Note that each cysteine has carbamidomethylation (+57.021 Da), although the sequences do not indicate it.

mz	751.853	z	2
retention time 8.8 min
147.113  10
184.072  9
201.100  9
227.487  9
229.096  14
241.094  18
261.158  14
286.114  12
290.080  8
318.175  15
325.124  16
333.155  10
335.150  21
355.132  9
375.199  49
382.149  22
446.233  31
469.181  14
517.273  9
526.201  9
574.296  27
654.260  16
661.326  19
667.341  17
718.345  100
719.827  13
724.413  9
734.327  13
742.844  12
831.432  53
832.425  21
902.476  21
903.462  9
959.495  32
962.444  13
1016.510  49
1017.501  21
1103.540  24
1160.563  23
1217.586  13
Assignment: GGGGGGGSGGALGSGAAGGGGK - almost certain, 99%
Formula: C57H95N23O25
Theoretical neutral mass: 1501.6869 Da
Intensity explained: 75%
Bond coverage: 17 of 21
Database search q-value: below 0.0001
Observed mass: 1501.691 Da
Order taken from the database: none
Explained peaks:
147.113,y1
261.158,y3
318.175,y4
375.199,y5
446.233,y6
517.273,y7
574.296,y8
661.326,y9
718.345,y10
831.432,y11
902.476,y12
959.495,y13
1016.510,y14
1103.540,y15
1160.563,y16
1217.586,y17
229.096,b4
286.114,b5
325.124,b6-18
382.149,b7-18
469.181,b8-18
526.201,b9-18
654.260,b11-18
201.100,a4
742.844,precursor-18(2+)

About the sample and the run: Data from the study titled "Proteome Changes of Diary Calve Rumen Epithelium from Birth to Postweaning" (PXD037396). The sample analysed here came from Bos taurus. Experimental condition: strain: Holstein; material: rumen epithelium. Protease for the digest: trypsin. Measured on Q Exactive HF (HCD).